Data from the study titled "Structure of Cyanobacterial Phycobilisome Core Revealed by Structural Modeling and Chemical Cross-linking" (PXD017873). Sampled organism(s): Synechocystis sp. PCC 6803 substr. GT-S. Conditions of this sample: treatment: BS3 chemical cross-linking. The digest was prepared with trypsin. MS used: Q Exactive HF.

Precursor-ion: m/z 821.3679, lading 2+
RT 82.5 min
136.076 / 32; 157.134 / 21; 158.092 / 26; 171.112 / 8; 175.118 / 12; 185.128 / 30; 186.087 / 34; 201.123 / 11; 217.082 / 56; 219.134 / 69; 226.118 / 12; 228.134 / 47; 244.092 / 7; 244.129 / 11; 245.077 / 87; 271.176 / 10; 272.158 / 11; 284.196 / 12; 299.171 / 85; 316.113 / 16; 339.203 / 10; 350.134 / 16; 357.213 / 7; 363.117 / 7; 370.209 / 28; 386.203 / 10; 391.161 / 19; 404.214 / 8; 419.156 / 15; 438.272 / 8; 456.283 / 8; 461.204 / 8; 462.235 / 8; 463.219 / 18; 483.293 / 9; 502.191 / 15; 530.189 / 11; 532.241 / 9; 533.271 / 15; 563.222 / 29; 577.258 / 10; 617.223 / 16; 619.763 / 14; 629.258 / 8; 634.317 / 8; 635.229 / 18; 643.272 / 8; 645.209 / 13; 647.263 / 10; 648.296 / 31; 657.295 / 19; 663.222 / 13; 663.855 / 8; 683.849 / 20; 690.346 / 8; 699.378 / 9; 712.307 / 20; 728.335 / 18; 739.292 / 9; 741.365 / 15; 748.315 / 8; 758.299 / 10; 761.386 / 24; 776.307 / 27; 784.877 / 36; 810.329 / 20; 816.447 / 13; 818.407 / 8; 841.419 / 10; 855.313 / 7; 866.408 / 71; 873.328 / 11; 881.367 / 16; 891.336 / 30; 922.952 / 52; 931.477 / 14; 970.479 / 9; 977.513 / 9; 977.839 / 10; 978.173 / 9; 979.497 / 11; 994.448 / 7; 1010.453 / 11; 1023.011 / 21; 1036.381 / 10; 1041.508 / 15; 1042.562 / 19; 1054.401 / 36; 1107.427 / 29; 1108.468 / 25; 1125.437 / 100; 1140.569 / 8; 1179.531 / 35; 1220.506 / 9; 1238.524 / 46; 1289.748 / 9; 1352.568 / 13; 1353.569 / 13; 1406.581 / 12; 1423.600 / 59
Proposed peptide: DEAN[-17.0265]SYLDYAINALS, more likely than not
Neutral mass: 1640.721 Da
Peak assignments: [(136.076, "immonium Y"), (201.123, "y2-H2O"), (217.082, "a2"), (219.134, "y2"), (245.077, "b2"), (272.158, "y3-H2O"), (299.171, "int(AIN)"), (316.113, "b3"), (350.134, "int(DYA)"), (370.209, "int(AINA)"), (386.203, "y4-H2O"), (404.214, "y4"), (419.156, "int(AN[-17.0265]SY)"), (461.204, "int(N[-17.0265]SYL)"), (462.235, "int(YAIN)"), (463.219, "int(LDYA)"), (635.229, "a6"), (645.209, "b6-H2O"), (663.222, "b6"), (748.315, "a7"), (758.299, "b7-H2O"), (776.307, "b7"), (873.328, "b8-H2O"), (891.336, "b8"), (1036.381, "b9-H2O"), (1054.401, "b9"), (1107.427, "b10-H2O"), (1125.437, "b10"), (1220.506, "b11-H2O"), (1238.524, "b11"), (1352.568, "b12"), (1353.569, "b12 13C"), (1406.581, "b13-NH3"), (1423.600, "b13")]